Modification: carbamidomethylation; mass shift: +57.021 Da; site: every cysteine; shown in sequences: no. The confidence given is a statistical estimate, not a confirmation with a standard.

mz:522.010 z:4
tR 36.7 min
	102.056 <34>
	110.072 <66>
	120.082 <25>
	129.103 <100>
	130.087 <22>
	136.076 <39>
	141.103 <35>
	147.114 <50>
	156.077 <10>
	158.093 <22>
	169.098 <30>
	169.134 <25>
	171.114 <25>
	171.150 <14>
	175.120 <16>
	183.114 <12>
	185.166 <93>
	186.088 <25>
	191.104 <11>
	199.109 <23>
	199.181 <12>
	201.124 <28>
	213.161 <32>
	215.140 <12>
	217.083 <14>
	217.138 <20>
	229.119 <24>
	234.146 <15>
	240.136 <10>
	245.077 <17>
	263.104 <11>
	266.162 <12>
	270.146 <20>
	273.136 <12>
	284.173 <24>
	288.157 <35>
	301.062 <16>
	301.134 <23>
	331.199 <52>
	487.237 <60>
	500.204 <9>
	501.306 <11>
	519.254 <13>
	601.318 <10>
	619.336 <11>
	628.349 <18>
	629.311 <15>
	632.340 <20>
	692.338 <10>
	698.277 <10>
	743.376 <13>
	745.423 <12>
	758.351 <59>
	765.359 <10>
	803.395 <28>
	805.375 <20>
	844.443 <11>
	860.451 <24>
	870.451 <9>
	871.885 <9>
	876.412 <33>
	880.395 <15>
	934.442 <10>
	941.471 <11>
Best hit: VILDEDSNTNNKEESIHK
P(correct): 90%
Mods: none; Calculated mass: 2084.0022 Da; Organism: Candida albicans; Precursor neutral mass: 2084.011 Da
Peak assignments: {"102.06": "imm. E", "110.07": "imm. H", "129.10": "y1-H2O", "130.09": "y1-NH3", "147.11": "y1", "185.17": "a2", "213.16": "b2", "266.16": "y2-H2O", "284.17": "y2", "692.34": "y12-NH3++", "871.89": "y15-NH3++", "880.40": "y15++"}

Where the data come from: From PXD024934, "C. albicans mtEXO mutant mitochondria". Material from Candida albicans was analysed. Sample details: material: isolated mitochondria; extract: FASP trypsin digest. The peptides result from digestion with trypsin. The fragmentation method was HCD, and the measurements were made on LTQ Orbitrap Elite.